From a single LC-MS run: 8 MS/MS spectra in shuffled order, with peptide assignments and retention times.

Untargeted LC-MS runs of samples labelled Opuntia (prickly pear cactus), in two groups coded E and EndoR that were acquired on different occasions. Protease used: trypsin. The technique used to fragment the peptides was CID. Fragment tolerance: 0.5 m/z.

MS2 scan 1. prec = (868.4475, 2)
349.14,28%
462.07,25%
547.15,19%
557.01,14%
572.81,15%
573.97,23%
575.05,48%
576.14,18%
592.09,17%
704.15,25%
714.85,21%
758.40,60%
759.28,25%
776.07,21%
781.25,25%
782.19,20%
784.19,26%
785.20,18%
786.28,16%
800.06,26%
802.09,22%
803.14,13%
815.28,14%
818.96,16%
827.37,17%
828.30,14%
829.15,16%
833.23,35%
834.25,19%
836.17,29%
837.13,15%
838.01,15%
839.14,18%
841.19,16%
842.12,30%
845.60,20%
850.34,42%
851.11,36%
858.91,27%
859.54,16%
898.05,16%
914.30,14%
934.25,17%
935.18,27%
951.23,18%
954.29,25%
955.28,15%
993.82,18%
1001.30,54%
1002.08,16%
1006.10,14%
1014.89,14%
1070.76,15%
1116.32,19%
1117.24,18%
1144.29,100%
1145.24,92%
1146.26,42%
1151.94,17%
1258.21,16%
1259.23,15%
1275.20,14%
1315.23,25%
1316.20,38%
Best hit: GYSLGNPLTEELLSSR (confidence 99%)
Peaks accounted for: y3 = 349.14, y4 = 462.07, y5-H2O = 557.01, y10++ = 572.81, b6-H2O = 573.97, y5 = 575.05, y5 13C = 576.14, b6 = 592.09, y6 = 704.15, y13++ = 714.85, y14++ = 758.40, b8-H2O = 784.19, b8 = 802.09, b8 13C = 803.14, y7-H2O = 815.28, y7 = 833.23, y7 13C = 834.25, p-H2O++ = 859.54, y8 = 934.25, y10 = 1144.29
RT (min): 71.1

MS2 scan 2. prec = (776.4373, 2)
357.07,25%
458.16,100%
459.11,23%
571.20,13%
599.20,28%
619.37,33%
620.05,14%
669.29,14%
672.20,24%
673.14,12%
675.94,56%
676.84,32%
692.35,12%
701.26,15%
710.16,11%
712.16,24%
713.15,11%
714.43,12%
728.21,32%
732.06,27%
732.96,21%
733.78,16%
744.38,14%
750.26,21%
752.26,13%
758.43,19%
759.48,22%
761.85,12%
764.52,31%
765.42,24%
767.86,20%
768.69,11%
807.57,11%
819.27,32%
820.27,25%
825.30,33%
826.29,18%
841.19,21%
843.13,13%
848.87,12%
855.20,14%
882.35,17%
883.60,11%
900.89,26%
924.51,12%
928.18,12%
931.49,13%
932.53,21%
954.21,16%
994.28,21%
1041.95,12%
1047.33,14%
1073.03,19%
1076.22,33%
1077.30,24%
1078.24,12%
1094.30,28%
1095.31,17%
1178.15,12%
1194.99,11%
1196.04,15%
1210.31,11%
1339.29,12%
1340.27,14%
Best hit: VLEYDIFTITPIK (confidence 99%)
Peaks accounted for: y3 = 357.07, y4 = 458.16, y4 13C = 459.11, y5 = 571.20, b5 = 620.05, y6 = 672.20, y6 13C = 673.14, y7 = 819.27, y8 = 932.53, y9 = 1047.33, b9 = 1094.30, b9 13C = 1095.31, y10 = 1210.31
RT (min): 77.6

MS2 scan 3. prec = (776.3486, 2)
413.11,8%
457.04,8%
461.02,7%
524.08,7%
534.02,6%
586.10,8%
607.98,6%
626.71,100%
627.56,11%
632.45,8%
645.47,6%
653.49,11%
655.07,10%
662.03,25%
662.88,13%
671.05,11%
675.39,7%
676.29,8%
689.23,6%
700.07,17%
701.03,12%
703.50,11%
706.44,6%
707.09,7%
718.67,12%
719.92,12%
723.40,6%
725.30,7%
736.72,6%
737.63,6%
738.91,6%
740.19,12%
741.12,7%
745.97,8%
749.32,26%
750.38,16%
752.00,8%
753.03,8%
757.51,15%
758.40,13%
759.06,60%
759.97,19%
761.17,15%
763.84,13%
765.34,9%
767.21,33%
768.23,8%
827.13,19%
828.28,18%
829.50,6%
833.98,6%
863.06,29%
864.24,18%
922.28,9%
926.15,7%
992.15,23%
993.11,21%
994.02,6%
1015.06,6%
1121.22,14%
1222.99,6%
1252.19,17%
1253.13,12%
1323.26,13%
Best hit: EVTTEEYNEFYK (confidence 99%)
Peaks accounted for: y3 = 457.04, y4 = 586.10, y10++ = 662.03, b6-H2O = 671.05, y5 = 700.07, p-H2O++ = 767.21, y6 = 863.06, y6 13C = 864.24, y7 = 992.15, y8 = 1121.22, y10 = 1323.26
RT (min): 44.0

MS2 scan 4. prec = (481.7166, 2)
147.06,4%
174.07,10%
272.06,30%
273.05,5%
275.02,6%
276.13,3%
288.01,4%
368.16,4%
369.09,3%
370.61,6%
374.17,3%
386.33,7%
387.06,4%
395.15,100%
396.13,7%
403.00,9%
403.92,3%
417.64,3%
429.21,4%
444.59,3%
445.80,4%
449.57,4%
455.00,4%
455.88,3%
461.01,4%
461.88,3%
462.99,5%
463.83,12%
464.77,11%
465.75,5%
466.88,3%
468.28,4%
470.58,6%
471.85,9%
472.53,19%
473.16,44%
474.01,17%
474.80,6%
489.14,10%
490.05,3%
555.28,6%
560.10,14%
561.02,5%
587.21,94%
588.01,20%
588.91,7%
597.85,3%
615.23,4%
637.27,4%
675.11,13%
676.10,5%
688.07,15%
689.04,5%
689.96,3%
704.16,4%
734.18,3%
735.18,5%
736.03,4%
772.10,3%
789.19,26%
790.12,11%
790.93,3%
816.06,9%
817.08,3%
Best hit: (+42.01)-MNDADVQK (confidence 99%)
Peaks accounted for: y1 = 147.06, b1 = 174.07, y2 = 275.02, b2 = 288.01, y3 = 374.17, y7++ = 395.15, b3 = 403.00, b3 13C = 403.92, p-H2O++ = 472.53, b4 = 474.01, y4 = 489.14, y4 13C = 490.05, y5 = 560.10, y6 = 675.11, y6 13C = 676.10, b6 = 688.07, b6 13C = 689.04, y7 = 789.19, y7 13C = 790.12, b7 = 816.06, b7 13C = 817.08
RT (min): 28.1

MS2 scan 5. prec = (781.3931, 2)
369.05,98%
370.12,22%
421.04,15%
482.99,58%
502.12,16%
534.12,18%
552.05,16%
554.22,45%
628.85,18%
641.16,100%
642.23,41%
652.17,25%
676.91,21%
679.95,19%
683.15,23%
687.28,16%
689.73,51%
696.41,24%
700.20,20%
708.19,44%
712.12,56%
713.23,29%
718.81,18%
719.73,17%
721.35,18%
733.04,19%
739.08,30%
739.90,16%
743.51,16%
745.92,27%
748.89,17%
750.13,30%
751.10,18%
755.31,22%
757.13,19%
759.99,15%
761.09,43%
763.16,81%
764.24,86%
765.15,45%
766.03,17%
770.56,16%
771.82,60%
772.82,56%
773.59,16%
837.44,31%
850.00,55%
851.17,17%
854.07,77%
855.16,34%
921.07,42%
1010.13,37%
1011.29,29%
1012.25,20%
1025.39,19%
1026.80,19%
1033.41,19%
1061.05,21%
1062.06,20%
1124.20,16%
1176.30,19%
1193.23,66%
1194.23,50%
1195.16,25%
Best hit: MGSYLGVAAASANPPR (confidence 99%)
Peaks accounted for: y3 = 369.05, y3 13C = 370.12, b4-H2O = 421.04, y4 = 482.99, b5-H2O = 534.12, b5 = 552.05, y5 = 554.22, y6 = 641.16, y6 13C = 642.23, a7 = 679.95, y14++ = 687.28, b7 = 708.19, y7 = 712.12, y7 13C = 713.23, b8-H2O = 761.09, b9 = 850.00, b9 13C = 851.17, y9 = 854.07, y9 13C = 855.16, b10 = 921.07, y11 = 1010.13, y11 13C = 1011.29, b13-NH3 = 1176.30, b13 = 1193.23, b13 13C = 1194.23
RT (min): 45.6

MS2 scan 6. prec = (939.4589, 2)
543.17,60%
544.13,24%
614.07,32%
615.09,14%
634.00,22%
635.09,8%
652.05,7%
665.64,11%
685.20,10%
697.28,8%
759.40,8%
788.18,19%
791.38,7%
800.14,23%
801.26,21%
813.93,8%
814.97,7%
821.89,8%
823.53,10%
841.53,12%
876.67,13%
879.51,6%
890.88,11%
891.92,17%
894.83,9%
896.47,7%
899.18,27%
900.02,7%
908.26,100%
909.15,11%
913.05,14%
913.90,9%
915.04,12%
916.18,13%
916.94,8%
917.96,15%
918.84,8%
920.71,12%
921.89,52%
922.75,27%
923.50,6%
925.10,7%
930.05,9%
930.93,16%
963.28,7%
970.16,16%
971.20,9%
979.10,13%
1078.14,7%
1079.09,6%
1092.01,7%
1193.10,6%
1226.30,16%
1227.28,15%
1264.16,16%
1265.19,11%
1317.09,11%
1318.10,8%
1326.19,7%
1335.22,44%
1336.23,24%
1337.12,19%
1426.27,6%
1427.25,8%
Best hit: GC(+57.02)YATVQQAVDAAPEGLK (confidence 99%)
Peaks accounted for: y5 = 543.17, y5 13C = 544.13, y6 = 614.07, y6 13C = 615.09, b6-H2O = 634.00, b6-H2O 13C = 635.09, b6 = 652.05, y7 = 685.20, y8 = 800.14, y9 = 899.18, y9 13C = 900.02, b8 = 908.26, b8 13C = 909.15, p-H2O++ = 930.05, y10 = 970.16, y10 13C = 971.20, b9 = 979.10, b10 = 1078.14, b11 = 1193.10, y12 = 1226.30, b12 = 1264.16, b12 13C = 1265.19, b13 = 1335.22, b13 13C = 1336.23, y14 = 1426.27
RT (min): 52.9

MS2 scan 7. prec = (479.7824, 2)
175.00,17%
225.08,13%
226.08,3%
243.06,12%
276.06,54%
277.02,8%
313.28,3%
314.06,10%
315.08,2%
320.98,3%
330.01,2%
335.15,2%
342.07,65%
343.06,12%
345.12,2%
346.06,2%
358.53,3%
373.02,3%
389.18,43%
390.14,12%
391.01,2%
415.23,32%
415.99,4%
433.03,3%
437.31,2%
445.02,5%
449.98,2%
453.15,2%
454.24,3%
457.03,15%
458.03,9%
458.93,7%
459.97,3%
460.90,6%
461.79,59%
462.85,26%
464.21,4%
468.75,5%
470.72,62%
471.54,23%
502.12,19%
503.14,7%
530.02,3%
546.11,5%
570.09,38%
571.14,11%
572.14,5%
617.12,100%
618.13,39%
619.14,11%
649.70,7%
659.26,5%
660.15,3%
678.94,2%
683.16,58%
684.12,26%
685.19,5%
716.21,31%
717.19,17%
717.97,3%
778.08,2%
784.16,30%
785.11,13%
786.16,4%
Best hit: (+42.01)-SLVDIITR (confidence 99%)
Peaks accounted for: y1 = 175.00, b2-H2O = 225.08, b2 = 243.06, y2 = 276.06, a3 = 314.06, b3 = 342.07, y3 = 389.18, y3 13C = 390.14, y7++ = 415.23, b4 = 457.03, p-H2O++ = 470.72, y4 = 502.12, y4 13C = 503.14, b5 = 570.09, b5 13C = 571.14, y5 = 617.12, y5 13C = 618.13, b6 = 683.16, b6 13C = 684.12, y6 = 716.21, y6 13C = 717.19, b7 = 784.16, b7 13C = 785.11
RT (min): 75.4

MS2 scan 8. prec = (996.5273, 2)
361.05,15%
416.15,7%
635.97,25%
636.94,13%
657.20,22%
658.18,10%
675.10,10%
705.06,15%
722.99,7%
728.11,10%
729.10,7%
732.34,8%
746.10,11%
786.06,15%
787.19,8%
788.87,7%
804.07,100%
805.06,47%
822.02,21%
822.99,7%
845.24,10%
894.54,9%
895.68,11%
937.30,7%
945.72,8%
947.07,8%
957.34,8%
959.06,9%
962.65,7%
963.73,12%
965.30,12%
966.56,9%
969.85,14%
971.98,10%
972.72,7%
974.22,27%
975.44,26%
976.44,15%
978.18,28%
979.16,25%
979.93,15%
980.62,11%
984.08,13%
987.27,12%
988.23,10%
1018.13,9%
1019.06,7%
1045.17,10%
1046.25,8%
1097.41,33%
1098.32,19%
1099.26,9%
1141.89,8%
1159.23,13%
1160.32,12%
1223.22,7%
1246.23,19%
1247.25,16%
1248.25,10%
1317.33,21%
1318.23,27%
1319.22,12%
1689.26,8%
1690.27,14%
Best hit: TPVYTIASNAGMEGALIVGK (confidence 99%)
Peaks accounted for: y4 = 416.15, y7 = 657.20, y7 13C = 658.18, b6 = 675.10, b7-H2O = 728.11, b7 = 746.10, y8 = 786.06, y8 13C = 787.19, y19++ = 945.72, b9 = 947.07, y10 = 974.22, p-H2O++ = 987.27, b10 = 1018.13, b10 13C = 1019.06, y11 = 1045.17, y11 13C = 1046.25, y12 = 1159.23, y13 = 1246.23, y13 13C = 1247.25, y14 or b13-H2O = 1317.33, b13-NH3 = 1318.23, b13-NH3 13C = 1319.22
RT (min): 67.0